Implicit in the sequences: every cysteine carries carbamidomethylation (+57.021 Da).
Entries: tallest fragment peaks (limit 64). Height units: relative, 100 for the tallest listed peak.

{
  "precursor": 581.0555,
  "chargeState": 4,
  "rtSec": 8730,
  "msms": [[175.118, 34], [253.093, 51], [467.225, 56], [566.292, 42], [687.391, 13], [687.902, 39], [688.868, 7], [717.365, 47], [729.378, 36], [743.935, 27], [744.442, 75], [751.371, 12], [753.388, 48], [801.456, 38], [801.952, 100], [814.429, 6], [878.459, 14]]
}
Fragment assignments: 467.225: y(3), 753.388: y(12)²⁺, 717.365: b(6), 566.292: y(4), 729.378: b(12)²⁺, 175.118: y(1), 878.459: b(15)²⁺, 751.371: y(6), 688.868: y(11)²⁺, 814.429: b(14)²⁺
Matches:
1. LRFEGNVEDRLQLGQVYER	99%
Modified residues: none
Formula: C101H161N31O32
Theoretical neutral mass: 2320.1924 Da
Precursor mass error: +0.2 ppm
Bond coverage: 9 of 18
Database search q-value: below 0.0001
From protein: Flagellar brake protein YcgR (ycgR, Q88EQ6)
Protein positions: 165-183
Protein's organism: Pseudomonas putida
Precursor neutral mass: 2320.193 Da

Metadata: The sample material stems from Pseudomonas putida KT2440. Recorded for this sample: strain: PaW85 (KT2440 isogenic); material: whole cells; genotype: wild type; medium: M9 glucose + casamino acids; time: mid-log phase. Protease used: trypsin. What were the spectra measured on? LTQ Orbitrap XL.